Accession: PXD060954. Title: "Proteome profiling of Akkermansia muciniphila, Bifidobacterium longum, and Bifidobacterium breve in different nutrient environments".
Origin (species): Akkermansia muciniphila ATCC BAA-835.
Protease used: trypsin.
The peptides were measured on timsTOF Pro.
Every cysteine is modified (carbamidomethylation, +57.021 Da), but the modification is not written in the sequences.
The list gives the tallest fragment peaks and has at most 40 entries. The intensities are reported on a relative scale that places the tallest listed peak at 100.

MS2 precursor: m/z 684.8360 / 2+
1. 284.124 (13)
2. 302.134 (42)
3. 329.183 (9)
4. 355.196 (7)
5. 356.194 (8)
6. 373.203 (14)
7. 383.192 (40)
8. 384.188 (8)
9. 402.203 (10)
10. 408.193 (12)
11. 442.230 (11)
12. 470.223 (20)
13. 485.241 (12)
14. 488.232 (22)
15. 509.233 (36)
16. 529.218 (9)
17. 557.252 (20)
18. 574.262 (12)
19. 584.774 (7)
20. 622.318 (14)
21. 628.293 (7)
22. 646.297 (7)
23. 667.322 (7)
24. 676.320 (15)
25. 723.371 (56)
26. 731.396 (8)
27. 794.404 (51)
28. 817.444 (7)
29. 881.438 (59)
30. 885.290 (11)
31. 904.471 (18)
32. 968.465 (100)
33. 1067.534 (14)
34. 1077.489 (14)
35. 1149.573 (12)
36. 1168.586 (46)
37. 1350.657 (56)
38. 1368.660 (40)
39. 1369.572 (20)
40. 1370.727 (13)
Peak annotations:
408.193,y3
509.233,y4
622.318,y5
723.371,y6
794.404,y7
881.438,y8
968.465,y9
1067.534,y10
1168.586,y11
302.134,b3
488.232,b5
646.297,b7
904.471,y9-64
284.124,b3-18
383.192,b4-18
470.223,b5-18
557.252,b6-18
628.293,b7-18
676.320,prec-17(2+)
1368.660,prec
373.203,SATL internal
Proposed sequence: AETVSSATLTNM(ox)K [almost certain, 99%]
Calculated monoisotopic mass: 1367.6602 Da
Mass error: -2.0 ppm
Explained intensity: 73%
Protein match: TonB-dependent receptor (Amuc_0336, B2UMW9)
Protein positions: 64-76
Taxon: Akkermansia muciniphila
Neutral mass: 1367.657 Da
Stretches of unproven order: A1-E2, N11-K13